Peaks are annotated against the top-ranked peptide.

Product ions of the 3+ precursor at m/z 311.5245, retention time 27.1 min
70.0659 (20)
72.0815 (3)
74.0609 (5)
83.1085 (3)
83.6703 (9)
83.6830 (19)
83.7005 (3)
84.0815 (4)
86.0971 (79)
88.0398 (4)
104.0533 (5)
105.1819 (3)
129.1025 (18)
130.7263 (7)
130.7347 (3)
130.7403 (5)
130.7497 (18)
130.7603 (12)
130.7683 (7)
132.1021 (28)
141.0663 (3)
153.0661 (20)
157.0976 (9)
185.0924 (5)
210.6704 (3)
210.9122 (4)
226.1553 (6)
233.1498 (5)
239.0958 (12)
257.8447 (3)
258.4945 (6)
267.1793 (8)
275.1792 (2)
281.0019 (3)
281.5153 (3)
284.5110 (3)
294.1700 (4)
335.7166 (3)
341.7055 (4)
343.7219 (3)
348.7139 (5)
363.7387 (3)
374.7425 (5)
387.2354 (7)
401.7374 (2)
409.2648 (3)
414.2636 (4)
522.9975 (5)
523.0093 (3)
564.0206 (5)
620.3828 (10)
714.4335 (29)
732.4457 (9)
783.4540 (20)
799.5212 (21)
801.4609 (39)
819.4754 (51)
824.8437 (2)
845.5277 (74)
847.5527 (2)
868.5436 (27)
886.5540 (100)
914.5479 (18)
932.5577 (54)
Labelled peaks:
70.07  immonium P
74.06  immonium T
84.08  immonium K-NH3
86.10  immonium L/I
104.05  immonium M
132.10  y1+
157.10  b3++
185.09  b2+
233.15  y2+
341.71  b6-H2O++
374.74  y6++
414.26  y7-H2O++
620.38  y5+
714.43  PKKKMT internal
783.45  b7-H2O+
801.46  b7+
845.53  y7+
932.56  p+
Candidates:
1) SPKKKMTL, very high, 99%
Modified residues: none
Elemental formula: C41H77N11O11S
Theoretical neutral mass: 931.5525 Da
Mass error: -0.9 ppm
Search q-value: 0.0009
Protein match: Forkhead box protein J3 (FOXJ3, Q9UPW0)
Taxon: Homo sapiens
Observed mass: 931.552 Da

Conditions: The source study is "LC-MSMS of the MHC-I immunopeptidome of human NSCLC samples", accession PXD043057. Sample species: Homo sapiens. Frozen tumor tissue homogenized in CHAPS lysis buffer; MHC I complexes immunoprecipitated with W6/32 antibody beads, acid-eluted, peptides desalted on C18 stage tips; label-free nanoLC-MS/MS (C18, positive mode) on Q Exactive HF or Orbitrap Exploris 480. Recorded for this sample: material: lung tumor tissue; clinical group: non-small cell lung carcinoma; extract: MHC class I immunoprecipitation (W6/32), eluted peptides. No enzymatic digestion preceded the measurement of these peptides.